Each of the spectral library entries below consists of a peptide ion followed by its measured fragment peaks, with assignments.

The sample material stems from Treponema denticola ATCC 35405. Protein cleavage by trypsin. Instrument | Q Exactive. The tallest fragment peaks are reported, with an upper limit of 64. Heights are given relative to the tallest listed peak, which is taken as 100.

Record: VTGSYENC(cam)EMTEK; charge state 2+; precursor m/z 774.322
  128.107 56
  129.102 75 "y1-H2O"
  130.086 24 "y1-NH3"
  136.076 100 "imm. Y"
  138.091 12
  147.113 58 "y1"
  155.082 15
  158.092 10
  159.077 23 "int. TG"
  173.128 76 "a2"
  175.119 55
  183.113 29 "b2-H2O"
  201.123 52 "b2"
  223.108 29
  228.098 13 "int. TGS-H2O"
  240.134 30 "b3-H2O"
  246.108 17 "int. TGS"
  258.143 24 "b3"
  265.117 11 "int. YE-CO"
  269.124 11
  270.108 14
  275.079 15 "int. NC(cam)"
  275.207 12
  276.154 16 "y2"
  287.135 13
  290.080 11 "int. C(cam)E"
  290.114 14
  293.113 18 "int. YE"
  300.156 23
  321.155 10
  332.230 19
  369.177 9
  375.224 10
  376.219 10
  377.203 42 "y3"
  385.135 61
  391.161 13
  404.123 23 "int. ENC(cam)"
  447.256 24
  456.169 17
  496.251 36
  508.244 39 "b5"
  515.223 12
  582.215 12
  602.326 12
  637.287 20 "b6"
  710.429 14
  715.345 10
  716.325 14
  756.433 25
  757.388 12
  772.433 23
  797.315 35 "y6"
  836.426 13
  894.328 10 "b8-NH3"
  911.359 54 "b8"
  942.540 20
  1022.388 20 "b9-H2O"
  1029.563 28
  1040.404 39 "b9"
  1093.563 10
  1152.498 17
  1203.468 15 "y9"
  1347.507 22 "y11"
Conf.: high, 99%

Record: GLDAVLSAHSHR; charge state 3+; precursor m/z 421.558
  120.081 12
  129.102 40
  130.086 11
  133.043 1
  136.075 3
  143.118 100 "a2"
  147.113 11
  155.118 2
  158.092 4 "y1-NH3"
  159.076 16 "int. SA"
  171.113 22 "b2"
  175.119 47 "y1"
  181.060 4
  183.113 2 "int. LS-H2O"
  185.165 6 "int. VL-CO"
  186.123 2
  187.071 30 "int. DA"
  187.144 4
  197.129 2
  197.164 4
  199.071 2
  199.180 2
  201.123 4 "int. LS"
  204.134 6
  213.159 2 "int. VL"
  219.149 13
  225.098 4 "int. HS"
  240.135 1
  241.118 4
  242.185 4
  247.144 6
  252.145 4
  257.160 4
  259.633 2 "y4-H2O 2+"
  268.638 11 "y4 2+"
  275.207 5
  278.123 2 "int. SAH-H2O"
  286.139 25 "b3"
  286.175 5
  290.080 2
  295.150 4 "y2-NH3"
  296.135 2 "int. SAH"
  304.156 6 "y5 2+"
  312.180 6 "y2"
  317.220 7
  347.673 13 "y6 2+"
  382.182 2 "y3-NH3"
  386.215 4
  388.291 4
  399.211 19 "y3"
  399.258 2
  400.207 2
  404.219 10 "y7 2+"
  519.240 3 "y4-NH3"
  536.268 12 "y4"
  602.388 4
  607.307 13 "y5"
  634.308 2
  677.310 5 "y6-NH3"
  694.338 47 "y6"
  789.414 2 "y7-H2O"
  790.403 2 "y7-NH3"
  807.422 27 "y7"
  906.494 3 "y8"
Conf.: high, 99%